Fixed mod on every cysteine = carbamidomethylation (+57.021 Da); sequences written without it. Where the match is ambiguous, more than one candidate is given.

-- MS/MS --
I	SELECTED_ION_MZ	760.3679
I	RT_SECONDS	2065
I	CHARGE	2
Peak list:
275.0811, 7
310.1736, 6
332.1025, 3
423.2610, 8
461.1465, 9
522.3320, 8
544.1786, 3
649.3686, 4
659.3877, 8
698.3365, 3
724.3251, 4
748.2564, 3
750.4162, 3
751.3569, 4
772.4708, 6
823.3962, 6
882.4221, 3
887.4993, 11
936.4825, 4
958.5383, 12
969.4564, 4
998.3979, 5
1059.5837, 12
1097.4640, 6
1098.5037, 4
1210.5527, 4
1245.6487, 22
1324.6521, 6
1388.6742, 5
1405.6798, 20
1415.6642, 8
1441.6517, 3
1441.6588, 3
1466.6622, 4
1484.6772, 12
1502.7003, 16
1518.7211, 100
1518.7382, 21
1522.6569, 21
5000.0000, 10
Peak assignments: 310.1736 = y2; 423.2610 = y3; 522.3320 = y4; 659.3877 = y5; 772.4708 = y6; 1245.6487 = y11; 1405.6798 = y12; 275.0811 = b2; 332.1025 = b3; 748.2564 = b7; 998.3979 = b9; 1097.4640 = b10; 1210.5527 = b11; 751.3569 = precursor-H2O 2+
Plausible peptides:
  NCGDTAELHVIYK (very strong)
Matched intensity: 28%
Bond coverage: 8 of 12
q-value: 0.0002

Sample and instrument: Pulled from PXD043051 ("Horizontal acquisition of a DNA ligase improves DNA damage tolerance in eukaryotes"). The sample originates from Adineta vaga. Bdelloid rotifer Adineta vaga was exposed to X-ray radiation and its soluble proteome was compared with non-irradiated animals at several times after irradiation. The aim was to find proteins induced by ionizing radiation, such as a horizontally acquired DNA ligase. Experimental condition: material: whole animal soluble protein extract. The protein sample was treated with trypsin for digestion. Mass spectrometer used: timsTOF Pro.